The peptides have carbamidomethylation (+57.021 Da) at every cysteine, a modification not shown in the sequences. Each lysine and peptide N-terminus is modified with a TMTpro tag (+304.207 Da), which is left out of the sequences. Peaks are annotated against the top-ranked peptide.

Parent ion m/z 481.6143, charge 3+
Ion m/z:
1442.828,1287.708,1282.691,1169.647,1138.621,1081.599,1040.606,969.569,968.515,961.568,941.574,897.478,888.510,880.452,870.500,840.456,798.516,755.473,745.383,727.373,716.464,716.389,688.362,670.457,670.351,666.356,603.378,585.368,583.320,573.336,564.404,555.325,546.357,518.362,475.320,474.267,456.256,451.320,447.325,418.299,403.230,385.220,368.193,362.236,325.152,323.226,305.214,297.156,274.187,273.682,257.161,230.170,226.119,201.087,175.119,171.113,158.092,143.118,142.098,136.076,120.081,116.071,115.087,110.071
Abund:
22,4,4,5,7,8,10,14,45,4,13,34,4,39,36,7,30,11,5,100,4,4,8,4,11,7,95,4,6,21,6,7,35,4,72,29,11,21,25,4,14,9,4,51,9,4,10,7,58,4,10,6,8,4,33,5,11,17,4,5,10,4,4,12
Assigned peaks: y1 = 175.12, y2 = 274.19, y3 = 403.23, y4 = 474.27, y5 = 573.34, y6 = 670.35, y7 = 727.37, y8 = 840.46, y9 = 897.48, y10 = 968.52, y11 = 1081.60, b1 = 362.24, b2 = 475.32, b3 = 546.36, b4 = 603.38, b5 = 716.46, b7 = 870.50, b8 = 969.57, b9 = 1040.61, b10 = 1169.65, y1-NH3 = 158.09, y2-NH3 = 257.16, y3-H2O = 385.22, y4-H2O = 456.26, y5-H2O = 555.33, y9-NH3 = 880.45, b4-H2O = 585.37, b6-H2O = 755.47, a2 = 447.33, a3 = 518.36, a8 = 941.57, p = 1442.83, int. GL-CO = 143.12, int. GL = 171.11, int. AE = 201.09, int. GLGD(-18.01) = 325.15, tag ion = 305.21
Possible peptides: {"GIAGLGD(-18.01)VAEVR": 0.55, "none of these": 0.45}
Precursor neutral mass: 1441.821 Da

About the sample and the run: Sample origin: Rattus norvegicus. Sample conditions: material: hippocampus; time: young adult (8 weeks old at start); tmt mix: ethanol gavage and water gavage rats; fraction: 23. Proteolytic enzyme: trypsin. What were the spectra measured on? Q Exactive HF.